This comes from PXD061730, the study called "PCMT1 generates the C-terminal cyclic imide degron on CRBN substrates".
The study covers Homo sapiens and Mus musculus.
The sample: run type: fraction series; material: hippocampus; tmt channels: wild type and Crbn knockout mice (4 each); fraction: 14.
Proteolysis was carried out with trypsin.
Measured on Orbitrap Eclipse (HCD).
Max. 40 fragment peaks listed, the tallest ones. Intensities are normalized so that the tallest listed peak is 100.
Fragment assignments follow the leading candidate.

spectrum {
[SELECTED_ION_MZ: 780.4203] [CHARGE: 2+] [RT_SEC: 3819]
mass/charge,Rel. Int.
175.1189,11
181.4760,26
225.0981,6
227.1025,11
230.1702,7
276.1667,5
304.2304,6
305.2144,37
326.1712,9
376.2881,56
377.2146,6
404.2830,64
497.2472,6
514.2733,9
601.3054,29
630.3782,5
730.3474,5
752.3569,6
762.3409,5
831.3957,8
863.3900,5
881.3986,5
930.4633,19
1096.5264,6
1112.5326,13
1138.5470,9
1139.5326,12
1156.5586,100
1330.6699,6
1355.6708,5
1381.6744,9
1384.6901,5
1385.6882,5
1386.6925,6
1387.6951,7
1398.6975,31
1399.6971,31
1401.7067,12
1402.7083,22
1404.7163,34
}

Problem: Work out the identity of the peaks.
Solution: y1 +R at 175.1189; y2 +T at 276.1667; y3 +T at 377.2146; y4 +H at 514.2733; y5 +S at 601.3054; y6 +E at 730.3474; y7 +T at 831.3957; y8 +V at 930.4633; y10 +PE at 1156.5586; b1 +[+304.2071]-V at 404.2830; b3 +PE at 630.3782; y4-NH3 at 497.2472; y10-H2O at 1138.5470; y10-NH3 at 1139.5326; a1 at 376.2881; int(SH) at 225.0981; int(PE) at 227.1025; int(PEV) at 326.1712; whole tag at 305.2144

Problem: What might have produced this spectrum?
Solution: [+304.2071]-VPEVTESHTTR, near certain

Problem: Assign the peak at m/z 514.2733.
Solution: What appears at m/z 514.2733 is y4, namely the last 4 residues (HTTR), charge 1+.